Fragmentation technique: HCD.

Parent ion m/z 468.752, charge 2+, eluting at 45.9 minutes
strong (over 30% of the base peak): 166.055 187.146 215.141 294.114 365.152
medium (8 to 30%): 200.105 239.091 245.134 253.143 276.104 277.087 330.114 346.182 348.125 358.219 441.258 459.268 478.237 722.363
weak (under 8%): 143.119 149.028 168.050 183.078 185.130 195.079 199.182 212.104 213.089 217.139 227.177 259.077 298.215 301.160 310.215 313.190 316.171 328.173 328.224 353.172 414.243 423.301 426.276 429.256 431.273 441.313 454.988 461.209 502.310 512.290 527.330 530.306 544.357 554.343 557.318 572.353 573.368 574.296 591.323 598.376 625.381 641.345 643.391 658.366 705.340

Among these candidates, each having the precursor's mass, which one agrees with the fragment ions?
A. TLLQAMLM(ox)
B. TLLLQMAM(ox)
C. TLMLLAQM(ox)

Answer: C

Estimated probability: 0.99
Annotation: 166.055 [y1]; 185.130 [int LA]; 187.146 [a2]; 199.182 [int LL-CO]; 200.105 [int AQ]; 215.141 [b2]; 217.139 [int LM-CO]; 227.177 [int LL]; 245.134 [int LM]; 276.104 [y2-H2O]; 277.087 [y2-NH3]; 294.114 [y2]; 298.215 [int LLA]; 313.190 [int LAQ]; 328.173 [b3-H2O]; 346.182 [b3]; 348.125 [y3-NH3]; 358.219 [int LML]; 365.152 [y3]; 426.276 [int LLAQ]; 429.256 [int MLLA]; 431.273 [a4]; 441.258 [b4-H2O]; 459.268 [b4]; 461.209 [y4-NH3]; 478.237 [y4]; 544.357 [a5]; 554.343 [b5-H2O]; 572.353 [b5]; 574.296 [y5-NH3]; 591.323 [y5]; 625.381 [b6-H2O]; 643.391 [b6]; 658.366 [y6-CH4SO]; 705.340 [y6-NH3]; 722.363 [y6]